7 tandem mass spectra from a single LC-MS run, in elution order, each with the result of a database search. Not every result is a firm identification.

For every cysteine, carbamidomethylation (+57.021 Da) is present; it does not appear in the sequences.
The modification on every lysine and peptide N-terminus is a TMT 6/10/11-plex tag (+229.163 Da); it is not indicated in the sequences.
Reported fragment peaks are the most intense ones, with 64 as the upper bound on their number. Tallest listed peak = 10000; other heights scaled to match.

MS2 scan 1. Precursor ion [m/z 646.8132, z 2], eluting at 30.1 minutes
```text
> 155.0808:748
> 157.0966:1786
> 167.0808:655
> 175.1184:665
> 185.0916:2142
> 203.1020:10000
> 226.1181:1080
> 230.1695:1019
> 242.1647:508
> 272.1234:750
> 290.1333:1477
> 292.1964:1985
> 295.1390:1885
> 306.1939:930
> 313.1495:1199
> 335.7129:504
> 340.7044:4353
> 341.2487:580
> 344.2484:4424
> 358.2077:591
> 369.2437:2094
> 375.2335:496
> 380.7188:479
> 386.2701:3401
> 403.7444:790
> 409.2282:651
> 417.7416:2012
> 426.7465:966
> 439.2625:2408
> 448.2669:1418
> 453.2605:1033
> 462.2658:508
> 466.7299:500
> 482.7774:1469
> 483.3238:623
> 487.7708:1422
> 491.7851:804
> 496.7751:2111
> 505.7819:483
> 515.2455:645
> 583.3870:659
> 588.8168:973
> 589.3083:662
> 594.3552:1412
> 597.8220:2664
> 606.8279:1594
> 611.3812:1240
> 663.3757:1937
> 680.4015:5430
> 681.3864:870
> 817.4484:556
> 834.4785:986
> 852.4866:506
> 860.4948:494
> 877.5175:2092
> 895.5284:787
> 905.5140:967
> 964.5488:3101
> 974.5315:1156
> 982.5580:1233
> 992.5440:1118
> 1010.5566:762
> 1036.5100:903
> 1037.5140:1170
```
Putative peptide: RPQS[Phospho]PGASPS
Posterior probability: 99%
Modified residues: phosphorylation on S4
Theoretical neutral mass: 1291.6125 Da
Mass error: -0.5 ppm
Protein's organism: Homo sapiens
Marked peaks:
203.1020  y2 +PS
290.1333  y3 +S
515.2455  y6 +PGA
386.2701  b1 +R
483.3238  b2 +P
611.3812  b3 +Q
466.7299  b6++ +S[Phospho]PG
185.0916  y2-H2O
272.1234  y3-H2O
594.3552  b3-NH3
680.4015  b4-H3PO4
834.4785  b6-H3PO4
417.7416  b6-H3PO4++
905.5140  b7-H3PO4
453.2605  b7-H3PO4++
992.5440  b8-H3PO4
496.7751  b8-H3PO4++
583.3870  a3
597.8220  p-H3PO4++
155.0808  PG internal
226.1181  PQ internal
313.1495  PGAS internal
230.1695  intact tag

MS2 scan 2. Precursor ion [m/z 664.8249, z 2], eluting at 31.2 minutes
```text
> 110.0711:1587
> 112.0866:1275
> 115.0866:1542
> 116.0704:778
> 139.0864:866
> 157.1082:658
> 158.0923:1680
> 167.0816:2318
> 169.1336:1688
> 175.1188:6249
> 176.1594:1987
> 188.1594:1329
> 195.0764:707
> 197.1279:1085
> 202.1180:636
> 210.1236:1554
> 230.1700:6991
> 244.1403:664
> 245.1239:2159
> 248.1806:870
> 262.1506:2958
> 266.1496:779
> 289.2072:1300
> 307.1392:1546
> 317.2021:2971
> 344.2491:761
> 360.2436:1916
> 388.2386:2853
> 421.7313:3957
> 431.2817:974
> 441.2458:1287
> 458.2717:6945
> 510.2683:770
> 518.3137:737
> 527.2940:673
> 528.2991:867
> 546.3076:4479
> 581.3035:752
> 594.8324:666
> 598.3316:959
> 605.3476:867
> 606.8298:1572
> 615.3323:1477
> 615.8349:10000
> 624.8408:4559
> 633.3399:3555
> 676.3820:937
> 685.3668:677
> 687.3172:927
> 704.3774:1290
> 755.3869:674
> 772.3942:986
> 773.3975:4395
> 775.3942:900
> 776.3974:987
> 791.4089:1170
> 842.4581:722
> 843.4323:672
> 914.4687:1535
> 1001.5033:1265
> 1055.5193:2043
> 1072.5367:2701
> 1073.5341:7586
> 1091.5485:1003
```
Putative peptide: SAASSAS[Phospho]PVSR
Posterior probability: 99%
Modified residues: phosphorylation on S7
Theoretical neutral mass: 1327.6336 Da
Mass error: +1.2 ppm
Protein's organism: Homo sapiens
Marked peaks:
175.1188  y1 +R
262.1506  y2 +S
458.2717  y4 +PV
317.2021  b1 +S
388.2386  b2 +A
546.3076  b4 +AS
633.3399  b5 +S
704.3774  b6 +A
157.1082  y1-H2O
158.0923  y1-NH3
244.1403  y2-H2O
245.1239  y2-NH3
441.2458  y4-NH3
527.2940  y5-H3PO4
598.3316  y6-H3PO4
685.3668  y7-H3PO4
772.3942  y8-H3PO4
843.4323  y9-H3PO4
914.4687  y10-H3PO4
528.2991  b4-H2O
615.3323  b5-H2O
773.3975  b7-H3PO4
289.2072  a1
360.2436  a2
431.2817  a3
518.3137  a4
605.3476  a5
676.3820  a6
615.8349  p-H3PO4++
169.1336  PV-CO internal
197.1279  PV internal
112.0866  immonium R-NH3
230.1700  intact tag

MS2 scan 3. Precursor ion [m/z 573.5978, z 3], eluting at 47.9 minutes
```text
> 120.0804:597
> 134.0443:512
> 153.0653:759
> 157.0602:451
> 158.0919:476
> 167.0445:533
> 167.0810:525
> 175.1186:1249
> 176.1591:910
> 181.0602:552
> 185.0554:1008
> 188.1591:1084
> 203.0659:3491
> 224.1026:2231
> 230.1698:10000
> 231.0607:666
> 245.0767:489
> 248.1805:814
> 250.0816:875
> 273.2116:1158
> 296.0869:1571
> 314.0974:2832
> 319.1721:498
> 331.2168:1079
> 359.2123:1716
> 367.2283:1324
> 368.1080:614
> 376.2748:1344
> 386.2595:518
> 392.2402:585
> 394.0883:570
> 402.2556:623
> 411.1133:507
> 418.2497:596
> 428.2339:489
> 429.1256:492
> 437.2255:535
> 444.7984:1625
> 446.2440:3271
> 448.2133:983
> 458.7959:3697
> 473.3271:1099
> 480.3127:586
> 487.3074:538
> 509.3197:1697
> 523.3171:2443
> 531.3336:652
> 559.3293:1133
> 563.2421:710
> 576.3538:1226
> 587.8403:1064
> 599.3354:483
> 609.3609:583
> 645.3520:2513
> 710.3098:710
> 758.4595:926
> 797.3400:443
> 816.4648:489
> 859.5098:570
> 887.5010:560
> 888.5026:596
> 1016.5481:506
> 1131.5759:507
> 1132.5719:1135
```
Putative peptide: ESLKEEDES[Phospho]D
Posterior probability: 99%
Modified residues: phosphorylation on S9
Theoretical neutral mass: 1717.7701 Da
Mass error: +0.9 ppm
Protein's organism: Homo sapiens
Marked peaks:
134.0443  y1 +D
359.2123  b1 +E
446.2440  b2 +S
559.3293  b3 +L
458.7959  b4++ +K
523.3171  b5++ +E
587.8403  b6++ +E
645.3520  b7++ +D
203.0659  y2-H3PO4
428.2339  b2-H2O
331.2168  a1
418.2497  a2
531.3336  a3
230.1698  intact tag

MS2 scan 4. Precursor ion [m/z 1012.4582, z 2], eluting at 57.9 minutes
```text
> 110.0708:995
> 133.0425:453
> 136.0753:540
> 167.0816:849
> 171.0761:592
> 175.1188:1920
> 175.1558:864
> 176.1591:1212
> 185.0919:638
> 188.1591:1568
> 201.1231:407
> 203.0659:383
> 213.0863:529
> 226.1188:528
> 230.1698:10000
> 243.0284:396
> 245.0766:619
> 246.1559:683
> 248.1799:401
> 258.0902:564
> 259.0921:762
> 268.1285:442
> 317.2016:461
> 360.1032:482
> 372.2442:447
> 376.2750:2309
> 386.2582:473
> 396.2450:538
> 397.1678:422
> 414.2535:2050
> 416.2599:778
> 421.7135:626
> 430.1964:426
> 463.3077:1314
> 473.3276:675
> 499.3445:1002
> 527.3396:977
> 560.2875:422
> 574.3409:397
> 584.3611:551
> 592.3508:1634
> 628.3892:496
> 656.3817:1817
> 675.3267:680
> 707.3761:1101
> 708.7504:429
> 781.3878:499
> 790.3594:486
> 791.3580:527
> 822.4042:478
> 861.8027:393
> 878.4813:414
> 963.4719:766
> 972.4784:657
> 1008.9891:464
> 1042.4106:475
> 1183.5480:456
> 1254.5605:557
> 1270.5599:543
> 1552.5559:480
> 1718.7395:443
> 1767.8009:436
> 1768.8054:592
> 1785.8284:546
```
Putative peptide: PSIESYS[Phospho]EDDESK
Posterior probability: 60%
Also possible: PSIES[Phospho]YSEDDESK, 35%
Positional isomers that this scan does not fully resolve.
Protein's organism: Homo sapiens
Marked peaks under the best match:
376.2750  y1 +K
463.3077  y2 +S
592.3508  y3 +E
707.3761  y4 +D
822.4042  y5 +D
414.2535  b2 +PS
527.3396  b3 +I
656.3817  b4 +E
574.3409  y3-H2O
1270.5599  y9-H3PO4
396.2450  b2-H2O
386.2582  a2
499.3445  a3
628.3892  a4
963.4719  p-H3PO4++
360.1032  EDD internal
136.0753  immonium Y
230.1698  intact tag

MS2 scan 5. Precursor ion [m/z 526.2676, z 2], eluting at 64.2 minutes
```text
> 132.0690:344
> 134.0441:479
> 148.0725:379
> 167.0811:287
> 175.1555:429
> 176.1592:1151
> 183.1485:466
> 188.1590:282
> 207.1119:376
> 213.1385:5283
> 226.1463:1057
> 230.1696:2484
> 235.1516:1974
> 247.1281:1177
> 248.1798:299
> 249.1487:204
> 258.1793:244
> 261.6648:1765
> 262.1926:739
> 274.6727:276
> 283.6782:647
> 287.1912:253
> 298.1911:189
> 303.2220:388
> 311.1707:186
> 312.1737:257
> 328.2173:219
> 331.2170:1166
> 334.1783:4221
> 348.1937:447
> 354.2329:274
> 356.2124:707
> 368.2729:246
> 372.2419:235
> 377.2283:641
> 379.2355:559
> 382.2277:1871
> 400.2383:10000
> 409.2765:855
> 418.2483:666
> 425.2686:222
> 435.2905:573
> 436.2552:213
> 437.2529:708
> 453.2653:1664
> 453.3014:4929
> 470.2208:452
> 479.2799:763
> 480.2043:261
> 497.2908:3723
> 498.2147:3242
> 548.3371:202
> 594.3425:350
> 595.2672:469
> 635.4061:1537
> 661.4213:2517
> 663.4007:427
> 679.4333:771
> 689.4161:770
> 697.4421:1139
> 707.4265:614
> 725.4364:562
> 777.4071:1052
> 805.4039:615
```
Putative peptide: TS[Phospho]PPLLD
Posterior probability: 99%
Modified residues: phosphorylation on S2
Theoretical neutral mass: 1050.5201 Da
Mass error: +0.5 ppm
Marked peaks:
134.0441  y1 +D
247.1281  y2 +L
331.2170  b1 +T
498.2147  b2 +S[Phospho]
595.2672  b3 +P
805.4039  b5 +PL
400.2383  b2-H3PO4
480.2043  b2-H2O
497.2908  b3-H3PO4
594.3425  b4-H3PO4
707.4265  b5-H3PO4
303.2220  a1
470.2208  a2
777.4071  a5
230.1696  intact tag

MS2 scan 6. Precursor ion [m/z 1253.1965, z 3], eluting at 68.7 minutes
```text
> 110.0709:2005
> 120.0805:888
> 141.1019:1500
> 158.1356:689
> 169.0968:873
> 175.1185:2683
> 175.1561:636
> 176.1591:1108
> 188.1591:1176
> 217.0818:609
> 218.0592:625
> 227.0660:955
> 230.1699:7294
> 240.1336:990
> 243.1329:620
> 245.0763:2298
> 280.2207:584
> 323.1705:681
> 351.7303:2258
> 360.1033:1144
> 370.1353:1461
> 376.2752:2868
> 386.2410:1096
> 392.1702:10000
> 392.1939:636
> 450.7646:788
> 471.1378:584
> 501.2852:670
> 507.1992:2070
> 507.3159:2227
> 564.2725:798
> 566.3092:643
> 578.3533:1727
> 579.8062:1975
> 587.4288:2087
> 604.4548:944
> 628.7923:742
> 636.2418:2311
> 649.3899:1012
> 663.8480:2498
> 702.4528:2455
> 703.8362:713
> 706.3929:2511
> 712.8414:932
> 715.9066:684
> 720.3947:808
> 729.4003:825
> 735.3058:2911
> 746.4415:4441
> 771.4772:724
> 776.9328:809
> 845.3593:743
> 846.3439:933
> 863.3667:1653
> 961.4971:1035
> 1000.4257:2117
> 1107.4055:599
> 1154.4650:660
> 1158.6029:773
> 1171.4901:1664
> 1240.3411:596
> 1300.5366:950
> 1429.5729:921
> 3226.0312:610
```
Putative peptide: KDS[Phospho]EEEVS[Phospho]LLGS[Phospho]QDIEEGNHQVEDGCR
Posterior probability: 99%
Modified residues: phosphorylation on S3, phosphorylation on S8 and phosphorylation on S12
Theoretical neutral mass: 3756.5670 Da
Mass error: +0.2 ppm
Protein's organism: Homo sapiens
Marked peaks:
175.1185  y1 +R
392.1702  y3 +GC
507.1992  y4 +D
636.2418  y5 +E
735.3058  y6 +V
863.3667  y7 +Q
1000.4257  y8 +H
1171.4901  y10 +GN
1300.5366  y11 +E
1429.5729  y12 +E
587.4288  b1 +K
702.4528  b2 +D
351.7303  b2++
564.2725  b5++ +S[Phospho]EE
628.7923  b6++ +E
845.3593  y7-H2O
846.3439  y7-NH3
1154.4650  y10-NH3
771.4772  b3-H3PO4
386.2410  b3-H3PO4++
450.7646  b4-H3PO4++
1158.6029  b6-H3PO4
579.8062  b6-H3PO4++
712.8414  b8-H3PO4++
217.0818  ED-CO internal
218.0592  GC internal
227.0660  ED-H2O internal
243.1329  IE internal
245.0763  ED internal
110.0709  immonium H
230.1699  intact tag

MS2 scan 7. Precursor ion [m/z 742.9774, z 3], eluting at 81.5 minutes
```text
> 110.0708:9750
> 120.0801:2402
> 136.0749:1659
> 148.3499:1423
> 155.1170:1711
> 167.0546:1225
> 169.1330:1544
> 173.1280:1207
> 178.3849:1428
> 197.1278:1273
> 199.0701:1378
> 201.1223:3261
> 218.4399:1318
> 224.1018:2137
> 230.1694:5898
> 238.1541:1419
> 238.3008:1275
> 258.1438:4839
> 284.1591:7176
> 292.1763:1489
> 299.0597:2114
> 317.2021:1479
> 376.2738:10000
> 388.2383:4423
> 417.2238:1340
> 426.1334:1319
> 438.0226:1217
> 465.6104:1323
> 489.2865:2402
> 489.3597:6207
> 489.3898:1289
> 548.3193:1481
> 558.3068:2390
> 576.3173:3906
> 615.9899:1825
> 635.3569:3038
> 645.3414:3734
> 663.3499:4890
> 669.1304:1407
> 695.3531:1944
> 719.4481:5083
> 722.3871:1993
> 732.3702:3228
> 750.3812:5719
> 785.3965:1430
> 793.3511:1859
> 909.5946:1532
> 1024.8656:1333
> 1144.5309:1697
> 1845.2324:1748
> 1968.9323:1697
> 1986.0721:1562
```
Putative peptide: SATSSSPGS[Phospho]PLHS[Phospho]LETS[Phospho]L
Posterior probability: 40%
Also possible: SATSSSPGS[Phospho]PLHSLET[Phospho]S[Phospho]L, 20%; SATSSSPGS[Phospho]PLHS[Phospho]LET[Phospho]SL, 20%
Positional isomers that this scan does not fully resolve.
Marked peaks under the best match:
317.2021  b1 +S
388.2383  b2 +A
489.2865  b3 +T
576.3173  b4 +S
663.3499  b5 +S
750.3812  b6 +S
201.1223  y2-H3PO4
558.3068  b4-H2O
645.3414  b5-H2O
732.3702  b6-H2O
548.3193  a4
635.3569  a5
722.3871  a6
110.0708  immonium H
230.1694  intact tag

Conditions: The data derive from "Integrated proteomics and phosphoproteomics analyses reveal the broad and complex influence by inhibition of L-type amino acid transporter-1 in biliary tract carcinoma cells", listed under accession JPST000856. The sample material stems from Homo sapiens. Sample details: strain: KKU-100; material: biliary tract cancer cells; extract: IMAC phosphopeptide enrichment. enzyme=trypsin. Source instrument: Q Exactive.